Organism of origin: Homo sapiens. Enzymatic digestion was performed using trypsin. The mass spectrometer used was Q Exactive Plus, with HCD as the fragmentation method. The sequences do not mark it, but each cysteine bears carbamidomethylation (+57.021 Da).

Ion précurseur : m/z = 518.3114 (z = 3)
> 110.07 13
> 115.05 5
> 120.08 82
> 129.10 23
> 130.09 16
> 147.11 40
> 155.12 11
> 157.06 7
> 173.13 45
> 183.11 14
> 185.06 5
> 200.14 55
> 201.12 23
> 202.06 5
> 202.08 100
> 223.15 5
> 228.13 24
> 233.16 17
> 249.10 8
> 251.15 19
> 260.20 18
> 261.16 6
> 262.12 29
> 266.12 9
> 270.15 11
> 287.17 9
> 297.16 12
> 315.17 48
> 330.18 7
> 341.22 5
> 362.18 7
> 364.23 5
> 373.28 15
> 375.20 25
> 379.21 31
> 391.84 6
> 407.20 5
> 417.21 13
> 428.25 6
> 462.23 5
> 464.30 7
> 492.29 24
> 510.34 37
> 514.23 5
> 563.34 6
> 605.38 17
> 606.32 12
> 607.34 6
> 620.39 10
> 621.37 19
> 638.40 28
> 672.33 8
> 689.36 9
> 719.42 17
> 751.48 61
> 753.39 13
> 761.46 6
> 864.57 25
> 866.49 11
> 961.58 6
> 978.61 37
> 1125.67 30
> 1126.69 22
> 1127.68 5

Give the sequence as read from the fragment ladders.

The precursor's neutral mass is 1551.912 Da, given m/z 518.3114 and charge 3+.

y ladder as read from the C-terminus, with water plus a proton (19.018) as the base:
y1 147.11: +128.09 = K
y2 260.20: +113.09 = L/I
y3 373.28: +113.08 = L/I
y4 510.34: +137.06 = H
y5 638.40: +128.06 = Q
y6 751.48: +113.08 = L/I
y7 864.57: +113.09 = L/I
y8 978.61: +114.04 = N
y9 1125.67: +147.06 = F
Difference between MH+ and the last y ion: 427.25 = a stretch of undetermined residues

Here is the b series, read from the N-terminus and starting from a proton (1.007):
b2 201.12: +200.11 = a gap that could be L/I + S, or T + V
b3 315.17: +114.05 = N
b4 428.25: +113.08 = L/I
b6 689.36: +261.11 = a gap that could be F + N

Result: <gap 200.11>NLFNLLQHLLK, incomplete where a mass is shown. L is written for L/I.

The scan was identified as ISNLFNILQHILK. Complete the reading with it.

The gap of 200.11 is IS, calculated 200.116.
Calculated mass 1551.914 Da; observed 1551.912 Da.

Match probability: 99%
Peak identities: imm. H 110.07, imm. F 120.08, y1-H2O 129.10, y1-NH3 130.09, y1 147.11, a2 173.13, b2-H2O 183.11, internal NL-CO 200.14, b2 201.12, internal SN 202.08, internal HI-CO 223.15, internal NL 228.13, internal LF-CO 233.16, internal HI 251.15, y2 260.20, internal LF 261.16, internal FN 262.12, internal QH 266.12, a3 287.17, b3-H2O 297.16, b3 315.17, internal NIL 341.22, internal HIL 364.23, y3 373.28, internal NLF 375.20, internal LQH 379.21, b4 428.25, internal SNLF 462.23, internal ILQH 492.29, y4 510.34, y9^2 563.34, y5-NH3 621.37, y5 638.40, b6-NH3 672.33, b6 689.36, y6 751.48, y7 864.57, y8-NH3 961.58, y8 978.61, y9 1125.67